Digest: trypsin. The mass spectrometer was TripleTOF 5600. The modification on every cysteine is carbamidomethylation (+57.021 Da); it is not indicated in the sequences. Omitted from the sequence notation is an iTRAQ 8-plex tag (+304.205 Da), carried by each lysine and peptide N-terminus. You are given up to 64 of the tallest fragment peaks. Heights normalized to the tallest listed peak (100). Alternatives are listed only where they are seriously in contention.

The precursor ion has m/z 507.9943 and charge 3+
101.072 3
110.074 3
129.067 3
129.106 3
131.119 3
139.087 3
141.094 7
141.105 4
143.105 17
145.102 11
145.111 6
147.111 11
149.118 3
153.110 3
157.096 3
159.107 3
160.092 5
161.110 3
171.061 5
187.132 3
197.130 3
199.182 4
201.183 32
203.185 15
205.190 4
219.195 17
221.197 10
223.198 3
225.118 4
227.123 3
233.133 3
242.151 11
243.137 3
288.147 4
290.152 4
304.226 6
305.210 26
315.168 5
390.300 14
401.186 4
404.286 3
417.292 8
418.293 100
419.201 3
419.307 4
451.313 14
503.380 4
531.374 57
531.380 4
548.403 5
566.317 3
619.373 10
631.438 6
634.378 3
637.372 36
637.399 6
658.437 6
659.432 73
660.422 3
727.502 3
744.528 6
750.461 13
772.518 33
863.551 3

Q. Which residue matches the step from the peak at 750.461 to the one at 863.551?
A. The interval measures 113.090 and matches leucine or isoleucine (L/I), residue mass 113.084.

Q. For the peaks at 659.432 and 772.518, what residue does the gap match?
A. Gap: 113.086 | Match: leucine or isoleucine (L/I) | Residue mass: 113.084

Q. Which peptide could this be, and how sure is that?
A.
1) IIQLIEGK - 0.99

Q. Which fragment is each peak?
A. 305.210 (cleaved tag), 390.300 (a1), 418.293 (b1), 451.313 (y1), 503.380 (a2), 531.380 (b2), 619.373 (y3-H2O), 631.438 (a3), 637.372 (y3), 659.432 (b3), 744.528 (a4), 750.461 (y4), 772.518 (b4), 863.551 (y5)

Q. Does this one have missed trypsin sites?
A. No missed cleavages.

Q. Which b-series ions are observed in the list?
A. b1, b2, b3 and b4.

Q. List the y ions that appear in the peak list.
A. y1, y3, y4 and y5.